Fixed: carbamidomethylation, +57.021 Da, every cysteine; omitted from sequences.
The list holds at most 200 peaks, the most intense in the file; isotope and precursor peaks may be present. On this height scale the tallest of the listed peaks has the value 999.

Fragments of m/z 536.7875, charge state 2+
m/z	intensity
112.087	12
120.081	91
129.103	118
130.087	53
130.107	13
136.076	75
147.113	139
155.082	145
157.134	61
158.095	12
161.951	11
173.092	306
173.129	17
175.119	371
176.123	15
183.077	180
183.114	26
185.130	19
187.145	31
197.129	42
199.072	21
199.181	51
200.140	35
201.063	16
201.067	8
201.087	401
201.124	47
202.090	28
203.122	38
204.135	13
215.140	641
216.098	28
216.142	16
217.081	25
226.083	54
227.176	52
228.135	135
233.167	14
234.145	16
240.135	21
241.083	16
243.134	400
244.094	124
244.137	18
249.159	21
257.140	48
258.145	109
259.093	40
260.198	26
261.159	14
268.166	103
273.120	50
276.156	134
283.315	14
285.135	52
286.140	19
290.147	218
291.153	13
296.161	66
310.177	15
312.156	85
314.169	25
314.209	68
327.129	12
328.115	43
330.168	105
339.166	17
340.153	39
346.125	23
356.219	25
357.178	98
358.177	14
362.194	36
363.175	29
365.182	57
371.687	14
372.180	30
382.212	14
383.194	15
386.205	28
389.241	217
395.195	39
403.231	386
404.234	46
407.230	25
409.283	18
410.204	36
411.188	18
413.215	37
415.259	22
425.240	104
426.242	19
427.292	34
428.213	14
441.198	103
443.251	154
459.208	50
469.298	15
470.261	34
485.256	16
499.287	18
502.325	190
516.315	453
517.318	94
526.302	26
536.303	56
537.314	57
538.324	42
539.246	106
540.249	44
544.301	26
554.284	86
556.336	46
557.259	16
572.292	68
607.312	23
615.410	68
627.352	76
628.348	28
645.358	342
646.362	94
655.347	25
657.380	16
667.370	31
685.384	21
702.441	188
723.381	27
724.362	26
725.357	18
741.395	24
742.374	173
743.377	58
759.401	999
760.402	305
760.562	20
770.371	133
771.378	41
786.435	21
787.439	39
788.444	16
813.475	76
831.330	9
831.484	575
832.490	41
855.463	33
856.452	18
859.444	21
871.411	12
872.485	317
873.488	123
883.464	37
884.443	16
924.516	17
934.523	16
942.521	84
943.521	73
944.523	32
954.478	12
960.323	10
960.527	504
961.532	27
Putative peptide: EAINELIDR (prob. 0.99)
Monoisotopic mass: 1071.5560 Da; Intensity explained: 47%; Bond coverage: 7 of 8; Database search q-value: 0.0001; Precursor neutral mass: 1071.560 Da; Stretches of unproven order: E1-A2
Fragment ions: 112.087 imm(R-NH3), 157.134 internal-AI-CO, 173.092 a2, 175.119 y1, 176.123 y1 M+1, 183.077 b2-H2O, 185.130 internal-AI, 199.181 internal-LI-CO, 200.140 internal-IN-CO, 201.087 b2, 202.090 b2 M+1, 216.098 internal-NE-CO, 226.083 internal-NE-H2O, 227.176 internal-LI, 228.135 internal-IN, 244.094 internal-NE, 273.120 y2-NH3, 290.147 y2, 291.153 y2 M+1, 296.161 b3-H2O, 314.169 b3, 339.166 internal-INE-H2O, 356.219 internal-ELI, 357.178 internal-INE, 371.687 y6-NH3++, 386.205 y3-NH3, 403.231 y3, 404.234 y3 M+1, 410.204 b4-H2O, 411.188 b4-NH3, 428.213 b4, 470.261 internal-INEL, 499.287 y4-NH3, 516.315 y4, 517.318 y4 M+1, 539.246 b5-H2O, 540.249 b5-H2O M+1, 557.259 b5, 627.352 y5-H2O, 645.358 y5, 646.362 y5 M+1, 741.395 y6-H2O, 742.374 y6-NH3, 743.377 y6-NH3 M+1, 759.401 y6, 760.402 y6 M+1, 855.463 y7-NH3, 872.485 y7, 873.488 y7 M+1
Likely co-fragmented peptide: IEESILIEK/2 at m/z 537.31, with 147.113 y1, 243.134 b2, 276.156 y2, 372.180 b3, 389.241 y3, 459.208 b4, 502.325 y4, 572.292 b5, 615.410 y5, 702.441 y6, 831.484 y7, 960.527 y8

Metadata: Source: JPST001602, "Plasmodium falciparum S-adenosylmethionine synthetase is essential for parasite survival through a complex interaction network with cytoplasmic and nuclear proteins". Sample details: organism: Plasmodium falciparum; strain: NF54; extract: streptavidin pull-down of biotinylated proteins; method: nanoLC-MS/MS Orbitrap Exploris 480 DDA positive mode. Protein cleavage by trypsin. The fragments were produced by HCD.